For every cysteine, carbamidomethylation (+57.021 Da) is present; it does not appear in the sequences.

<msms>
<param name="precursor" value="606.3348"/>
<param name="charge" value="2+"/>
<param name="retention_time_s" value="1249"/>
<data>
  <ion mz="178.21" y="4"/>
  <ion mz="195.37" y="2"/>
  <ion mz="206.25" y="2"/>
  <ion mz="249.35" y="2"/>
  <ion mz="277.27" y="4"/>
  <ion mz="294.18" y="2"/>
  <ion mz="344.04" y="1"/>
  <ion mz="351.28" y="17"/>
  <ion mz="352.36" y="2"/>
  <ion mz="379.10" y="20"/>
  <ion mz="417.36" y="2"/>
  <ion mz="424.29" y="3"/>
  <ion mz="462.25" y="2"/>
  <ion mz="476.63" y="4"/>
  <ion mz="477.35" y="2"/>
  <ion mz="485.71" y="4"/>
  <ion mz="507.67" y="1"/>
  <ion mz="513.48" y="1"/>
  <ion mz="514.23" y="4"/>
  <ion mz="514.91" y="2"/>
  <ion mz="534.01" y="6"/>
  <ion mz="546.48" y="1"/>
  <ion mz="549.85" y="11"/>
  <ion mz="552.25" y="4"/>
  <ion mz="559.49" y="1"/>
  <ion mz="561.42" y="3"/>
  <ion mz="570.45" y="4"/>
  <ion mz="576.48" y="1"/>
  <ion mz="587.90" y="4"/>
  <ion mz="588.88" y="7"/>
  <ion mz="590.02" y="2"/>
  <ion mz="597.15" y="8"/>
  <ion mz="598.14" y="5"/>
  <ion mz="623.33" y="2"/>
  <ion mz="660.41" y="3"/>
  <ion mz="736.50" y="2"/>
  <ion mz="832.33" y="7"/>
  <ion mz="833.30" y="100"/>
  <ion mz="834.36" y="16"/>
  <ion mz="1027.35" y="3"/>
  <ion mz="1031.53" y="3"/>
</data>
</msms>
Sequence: IAGHPLAQNER[+6.0201] [99%]
Modifications: a heavy SILAC label on R11
Theoretical neutral mass: 1210.6514 Da
Precursor mass error: +3.0 ppm
Residues the ladder does not order: P5-L6, N9-E10
Matched peaks: y3 424.29, y4 552.25, y5 623.33, y7 833.30, y8++ 485.71, y9 1027.35, y9++ 514.23, y10++ 549.85, b4 379.10, b7 660.41, b10 1031.53, a4 351.28, a6 561.42, precursor-H2O++ 597.15, y7 isotope 834.36

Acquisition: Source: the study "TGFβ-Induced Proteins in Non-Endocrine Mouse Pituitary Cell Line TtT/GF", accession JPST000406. Source organism: Mus musculus. Sample conditions: strain: TtT/GF; material: cultured cells; silac mix: vehicle (light) and SB431542 TGFβ receptor I inhibitor (heavy); fraction: fraction 15. Proteolytic enzyme: trypsin. Mass spectrometer used: LTQ Orbitrap. Fragment masses are of low resolution, good to about 0.5 m/z.